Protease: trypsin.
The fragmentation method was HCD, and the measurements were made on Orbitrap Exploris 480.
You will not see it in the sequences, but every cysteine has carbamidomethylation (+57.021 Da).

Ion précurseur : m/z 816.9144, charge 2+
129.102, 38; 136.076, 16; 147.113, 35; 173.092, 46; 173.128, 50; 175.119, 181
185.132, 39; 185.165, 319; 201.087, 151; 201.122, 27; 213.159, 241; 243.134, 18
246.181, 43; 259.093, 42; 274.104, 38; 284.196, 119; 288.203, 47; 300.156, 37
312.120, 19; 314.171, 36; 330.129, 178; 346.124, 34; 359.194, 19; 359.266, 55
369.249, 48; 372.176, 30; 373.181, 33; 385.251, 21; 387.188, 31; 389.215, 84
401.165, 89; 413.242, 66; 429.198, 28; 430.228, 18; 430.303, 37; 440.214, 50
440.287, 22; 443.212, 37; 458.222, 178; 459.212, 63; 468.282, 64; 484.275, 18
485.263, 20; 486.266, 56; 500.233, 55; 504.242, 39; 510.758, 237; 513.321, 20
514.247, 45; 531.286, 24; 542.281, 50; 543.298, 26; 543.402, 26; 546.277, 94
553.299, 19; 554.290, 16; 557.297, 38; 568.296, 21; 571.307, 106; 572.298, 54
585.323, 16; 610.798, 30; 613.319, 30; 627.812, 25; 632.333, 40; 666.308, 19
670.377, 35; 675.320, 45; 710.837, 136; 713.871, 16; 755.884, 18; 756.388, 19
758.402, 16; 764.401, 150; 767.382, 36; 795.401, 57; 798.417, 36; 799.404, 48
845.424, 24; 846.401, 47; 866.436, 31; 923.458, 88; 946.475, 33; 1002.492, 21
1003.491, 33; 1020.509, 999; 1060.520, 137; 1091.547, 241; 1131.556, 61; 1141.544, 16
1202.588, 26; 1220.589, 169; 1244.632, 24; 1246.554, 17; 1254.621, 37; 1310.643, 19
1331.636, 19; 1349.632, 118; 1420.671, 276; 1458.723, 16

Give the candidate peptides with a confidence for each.
VIAEEAPGAYKDVDR
Chance of being right: 99%
Next best: none close

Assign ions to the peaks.
y_9 = 1020.509; a_2 = 185.165; y_13 = 1420.671; b_2 = 213.159; y_10 = 1091.547; y_9(2+) = 510.758; y_1 = 175.119; int KDVD = 458.222; int AEE = 330.129; y_11 = 1220.589; int AE = 201.087; y_13(2+) = 710.837; b_3 = 284.196; y_12 = 1349.632; y_10(2+) = 546.277; int AEEA = 401.165; y_8 = 923.458; y_3 = 389.215; b_4 = 413.242; y_6 = 795.401; b_5 = 542.281; int AE-CO = 173.092; y_12(2+) = 675.320; int EE = 259.093; y_5 = 632.333; y_4 = 504.242; int IAEE = 443.212; int IAE = 314.171; y_9-NH3 = 1003.491; y_7 = 866.436; b_6 = 613.319; y_11(2+) = 610.798; y_11-H2O = 1202.588; y_9-H2O = 1002.492; int AEE-H2O = 312.120; y_12-H2O(2+) = 666.308; a_6 = 585.323; Imm-Y = 136.076

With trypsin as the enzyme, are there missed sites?
missed=1; after K11.

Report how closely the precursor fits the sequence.
Referenced to the computed m/z of 816.9150, the error is -0.8 ppm.

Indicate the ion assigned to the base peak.
At m/z 1020.509 the ion is y_9, which denotes the last 9 residues (PGAYKDVDR), charge 1+.